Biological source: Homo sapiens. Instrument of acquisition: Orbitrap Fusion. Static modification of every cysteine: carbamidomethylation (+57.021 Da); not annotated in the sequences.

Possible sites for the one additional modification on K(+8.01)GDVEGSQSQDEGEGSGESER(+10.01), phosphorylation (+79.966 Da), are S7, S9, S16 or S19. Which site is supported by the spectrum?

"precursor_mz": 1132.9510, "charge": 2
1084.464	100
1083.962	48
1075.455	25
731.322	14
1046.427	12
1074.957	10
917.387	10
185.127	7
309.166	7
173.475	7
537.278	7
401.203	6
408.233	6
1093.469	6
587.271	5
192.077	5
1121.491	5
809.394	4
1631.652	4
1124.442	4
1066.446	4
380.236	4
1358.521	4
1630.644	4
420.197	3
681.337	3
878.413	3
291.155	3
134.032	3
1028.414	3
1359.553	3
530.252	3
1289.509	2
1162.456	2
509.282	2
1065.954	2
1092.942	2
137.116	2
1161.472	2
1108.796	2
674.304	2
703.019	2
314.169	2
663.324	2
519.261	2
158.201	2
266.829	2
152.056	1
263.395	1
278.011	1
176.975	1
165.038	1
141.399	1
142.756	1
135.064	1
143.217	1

What is seen for b(7) at 681.337 and b(8) at 809.394 fits S9 and does not fit S7. The ion evidence from y(7) at 731.322, y(9) at 917.387 and y(10) at 1046.427 matches a modified S9 and not a modification on S16. It is S9, and not S19, that fits y(7) at 731.322, y(9) at 917.387 and y(10) at 1046.427. The modification is on S9: K(+8.01)GDVEGSQS(+79.97)QDEGEGSGESER(+10.01).

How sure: 0.98
Marked peaks:
y(1) +R(+10.01) 185.13
y(2) +E 314.17
y(3) +S 401.20
y(4) +E 530.25
y(5) +G 587.27
y(6) +S 674.30
y(7) +G 731.32
y(9) +GE 917.39
y(10) +E 1046.43
y(11) +D 1161.47
y(12) +Q 1289.51
b(3) +K(+8.01)GD 309.17
b(4) +V 408.23
b(5) +E 537.28
b(7) +GS 681.34
b(8) +Q 809.39
y(10)-H2O 1028.41
y(13)-H3PO4 1358.52
y(16)-H3PO4 1630.64
b(3)-H2O 291.16
b(5)-H2O 519.26
b(7)-H2O 663.32
b(9)-H3PO4 878.41
b(11)-H3PO4 1121.49
a(4) 380.24
a(5) 509.28
parent-H3PO4++ 1083.96
parent-NH3++ 1124.44
parent-H3PO4++ isotope 1084.46
y(16)-H3PO4 isotope 1631.65